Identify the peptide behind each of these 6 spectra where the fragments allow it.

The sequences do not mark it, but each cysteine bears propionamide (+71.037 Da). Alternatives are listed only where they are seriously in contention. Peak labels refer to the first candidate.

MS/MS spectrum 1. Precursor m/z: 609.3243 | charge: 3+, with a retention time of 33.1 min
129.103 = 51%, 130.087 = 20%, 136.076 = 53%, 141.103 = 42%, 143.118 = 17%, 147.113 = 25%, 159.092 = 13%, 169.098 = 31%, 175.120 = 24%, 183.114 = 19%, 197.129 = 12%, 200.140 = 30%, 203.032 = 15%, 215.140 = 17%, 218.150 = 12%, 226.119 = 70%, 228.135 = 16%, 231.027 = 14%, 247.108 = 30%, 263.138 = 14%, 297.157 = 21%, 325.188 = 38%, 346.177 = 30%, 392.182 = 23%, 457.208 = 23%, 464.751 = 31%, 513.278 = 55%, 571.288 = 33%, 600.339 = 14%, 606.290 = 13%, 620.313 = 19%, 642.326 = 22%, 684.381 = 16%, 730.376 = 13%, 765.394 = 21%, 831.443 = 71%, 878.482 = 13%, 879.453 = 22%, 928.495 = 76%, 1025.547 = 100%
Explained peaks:
147.113,y1
218.150,y2
606.290,y5
831.443,y7
928.495,y8
464.751,y8 2+
1025.547,y9
513.278,y9 2+
169.098,b2
297.157,b3
129.103,y1-H2O
130.087,y1-NH3
200.140,y2-H2O
141.103,a2
226.119,internal-PQ
228.135,internal-QV
263.138,internal-VY
325.188,internal-PQV
392.182,internal-VYT(fo)
730.376,internal-PQVYT(fo)I
136.076,imm(Y)
Best candidate: APQVYT(fo)IPPPKEQMAK (0.70)
Precursor neutral mass: 1824.951 Da

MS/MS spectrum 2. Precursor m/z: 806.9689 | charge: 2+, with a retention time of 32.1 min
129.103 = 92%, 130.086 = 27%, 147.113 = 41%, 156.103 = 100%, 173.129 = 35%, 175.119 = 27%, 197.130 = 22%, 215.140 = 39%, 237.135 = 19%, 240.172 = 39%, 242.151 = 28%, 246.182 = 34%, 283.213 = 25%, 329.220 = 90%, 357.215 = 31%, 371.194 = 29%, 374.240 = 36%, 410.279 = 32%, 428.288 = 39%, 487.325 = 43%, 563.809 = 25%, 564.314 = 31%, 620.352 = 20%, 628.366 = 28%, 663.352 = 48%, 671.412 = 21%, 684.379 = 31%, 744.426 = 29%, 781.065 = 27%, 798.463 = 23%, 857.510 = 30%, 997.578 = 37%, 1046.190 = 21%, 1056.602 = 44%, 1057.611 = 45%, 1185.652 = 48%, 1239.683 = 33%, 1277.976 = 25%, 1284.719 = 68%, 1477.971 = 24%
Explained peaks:
147.113,y1
246.182,y2
374.240,y3
487.325,y4
744.426,y6
857.510,y7
1056.602,y9
1185.652,y10
1284.719,y11
329.220,b2
428.288,b3
628.366,b5
997.578,b8
563.809,b9 2+
620.352,b10 2+
684.379,b11 2+
129.103,y1-H2O
130.086,y1-NH3
357.215,y3-NH3
410.279,b3-H2O
173.129,a1
242.151,internal-QL
371.194,internal-LQE
564.314,b9 2+ M+1
1057.611,y9 M+1
Best candidate: K(lac)KVEAQLQELQVK (0.60); KK(lac)VEAQLQELQVK (0.15)
Precursor neutral mass: 1611.923 Da

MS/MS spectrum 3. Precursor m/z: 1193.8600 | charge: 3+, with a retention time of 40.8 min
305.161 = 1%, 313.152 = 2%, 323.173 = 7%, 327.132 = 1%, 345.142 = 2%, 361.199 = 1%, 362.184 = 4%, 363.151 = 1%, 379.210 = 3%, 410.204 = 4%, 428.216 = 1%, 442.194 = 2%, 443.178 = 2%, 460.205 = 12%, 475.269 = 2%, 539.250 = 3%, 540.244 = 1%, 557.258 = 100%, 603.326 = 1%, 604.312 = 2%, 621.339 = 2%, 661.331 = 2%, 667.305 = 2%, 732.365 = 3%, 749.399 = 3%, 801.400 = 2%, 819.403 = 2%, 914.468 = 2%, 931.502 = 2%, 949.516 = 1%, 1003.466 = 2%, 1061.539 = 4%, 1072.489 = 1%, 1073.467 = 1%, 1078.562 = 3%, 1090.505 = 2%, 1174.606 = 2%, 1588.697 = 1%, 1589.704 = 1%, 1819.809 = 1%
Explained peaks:
363.151,y3
460.205,y4
557.258,y5
379.210,b3
621.339,b5
749.399,b7
949.516,b9
1078.562,b10
1588.697,b14
345.142,y3-H2O
442.194,y4-H2O
443.178,y4-NH3
539.250,y5-H2O
667.305,y6-H2O
361.199,b3-H2O
362.184,b3-NH3
475.269,b4-NH3
603.326,b5-H2O
604.312,b5-NH3
661.331,b6-NH3
732.365,b7-NH3
819.403,b8-NH3
410.204,b8-NH3 2+
931.502,b9-H2O
1061.539,b10-NH3
1174.606,b11-NH3
313.152,internal-PQS
323.173,internal-QPP
1589.704,b14 M+1
Best candidate: QLHLEGASLELS(ph)DDDTESKTSDVNETQPPQSE (0.50); QLHLEGASLELSDDDTESKTS(ph)DVNETQPPQSE (0.15); QLHLEGASLELSDDDTES(ph)KTSDVNETQPPQSE (0.10); QLHLEGASLELSDDDTESKT(ph)SDVNETQPPQSE (0.05)
Precursor neutral mass: 3578.558 Da

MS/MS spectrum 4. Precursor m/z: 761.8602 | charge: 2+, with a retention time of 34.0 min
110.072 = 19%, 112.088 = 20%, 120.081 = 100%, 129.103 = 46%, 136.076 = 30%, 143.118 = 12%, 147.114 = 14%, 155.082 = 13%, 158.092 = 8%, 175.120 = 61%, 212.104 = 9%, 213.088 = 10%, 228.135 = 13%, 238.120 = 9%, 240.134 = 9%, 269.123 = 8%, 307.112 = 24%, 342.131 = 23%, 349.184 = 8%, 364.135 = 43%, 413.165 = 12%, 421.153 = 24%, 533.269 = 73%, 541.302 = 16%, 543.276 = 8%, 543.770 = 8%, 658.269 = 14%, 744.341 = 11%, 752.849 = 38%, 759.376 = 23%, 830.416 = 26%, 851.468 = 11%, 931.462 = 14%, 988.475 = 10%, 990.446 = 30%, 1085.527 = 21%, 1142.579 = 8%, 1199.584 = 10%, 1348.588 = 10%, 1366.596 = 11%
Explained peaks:
175.120,y1
349.184,y3
533.269,y5
307.112,b2
364.135,b3
421.153,b4
990.446,b10
1348.588,b14
158.092,y1-NH3
759.376,y7-NH3
830.416,y8-NH3
931.462,y9-NH3
988.475,y10-NH3
1085.527,y11-NH3
543.276,y11-NH3 2+
1199.584,y13-NH3
658.269,b7-H2O
752.849,p-H2O 2+
155.082,internal-GP
212.104,internal-GGP
269.123,internal-GGPG
112.088,imm(R-NH3)
120.081,imm(F)
Best candidate: (fo)-MFGGPGTASRPSSSR (0.40)
Precursor neutral mass: 1521.706 Da

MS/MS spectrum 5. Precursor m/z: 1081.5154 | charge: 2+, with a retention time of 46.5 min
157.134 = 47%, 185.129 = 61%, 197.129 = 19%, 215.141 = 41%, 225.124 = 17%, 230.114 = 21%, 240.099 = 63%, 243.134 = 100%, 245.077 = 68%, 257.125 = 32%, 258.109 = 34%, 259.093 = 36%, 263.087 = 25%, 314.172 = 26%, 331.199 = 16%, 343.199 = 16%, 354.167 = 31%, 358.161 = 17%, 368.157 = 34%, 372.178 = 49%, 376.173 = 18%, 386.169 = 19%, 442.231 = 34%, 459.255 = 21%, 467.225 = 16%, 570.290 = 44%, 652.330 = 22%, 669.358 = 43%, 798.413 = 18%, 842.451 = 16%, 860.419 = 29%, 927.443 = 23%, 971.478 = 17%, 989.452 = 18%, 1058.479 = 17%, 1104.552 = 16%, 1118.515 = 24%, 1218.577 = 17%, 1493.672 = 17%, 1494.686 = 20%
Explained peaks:
263.087,y2
376.173,y3
1104.552,y9
1493.672,y12
989.452,y16 2+
185.129,b2
314.172,b3
442.231,b4
570.290,b5
669.358,b6
927.443,b8
1058.479,b9
245.077,y2-H2O
358.161,y3-H2O
652.330,b6-NH3
157.134,a2
215.141,internal-LE-CO
225.124,internal-LE-H2O
230.114,internal-TQ
240.099,internal-EQ-H2O
243.134,internal-LE
257.125,internal-QQ
258.109,internal-EQ
259.093,internal-EE
343.199,internal-TQL
354.167,internal-LEE-H2O
368.157,internal-EQQ-H2O
372.178,internal-LEE
386.169,internal-EQQ
1494.686,y12 M+1
Best candidate: ALEQQVEEMKTQLEELED (0.99)
From protein: Myosin-9 (MYH9, P35579)
Precursor neutral mass: 2161.016 Da

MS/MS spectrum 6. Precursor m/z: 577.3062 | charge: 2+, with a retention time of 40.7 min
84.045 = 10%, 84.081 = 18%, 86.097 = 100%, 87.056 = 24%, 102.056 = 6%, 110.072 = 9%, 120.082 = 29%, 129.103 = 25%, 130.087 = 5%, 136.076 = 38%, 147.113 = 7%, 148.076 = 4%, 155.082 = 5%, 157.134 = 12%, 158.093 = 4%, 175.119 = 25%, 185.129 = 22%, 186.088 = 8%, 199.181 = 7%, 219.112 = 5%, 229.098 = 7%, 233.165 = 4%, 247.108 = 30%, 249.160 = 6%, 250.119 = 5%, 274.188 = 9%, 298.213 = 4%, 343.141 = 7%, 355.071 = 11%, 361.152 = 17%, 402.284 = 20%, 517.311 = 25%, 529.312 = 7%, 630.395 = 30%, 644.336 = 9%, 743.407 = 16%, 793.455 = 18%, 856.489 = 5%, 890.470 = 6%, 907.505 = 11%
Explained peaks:
175.119,y1
274.188,y2
402.284,y3
517.311,y4
630.395,y5
793.455,y6
907.505,y7
247.108,b2
361.152,b3
158.093,y1-NH3
890.470,y7-NH3
229.098,b2-H2O
343.141,b3-H2O
148.076,a1
219.112,a2
186.088,internal-AN
84.081,imm(K-NH3)
86.097,imm(L/I)
87.056,imm(N)
120.082,imm(F)
136.076,imm(Y)
Best candidate: (fo)-FANYIDKVR (0.85)
From protein: Vimentin (VIM, P08670)
Precursor neutral mass: 1152.598 Da

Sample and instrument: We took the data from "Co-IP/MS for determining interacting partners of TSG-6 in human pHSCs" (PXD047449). The material is from Homo sapiens. Sample details: material: primary hepatic stellate cells; treatment: vehicle (PBS); time: 1 h; extract: anti-His tag co-immunoprecipitation. The protease here was trypsin. For these measurements the instrument was Orbitrap Fusion and fragmentation was done by HCD.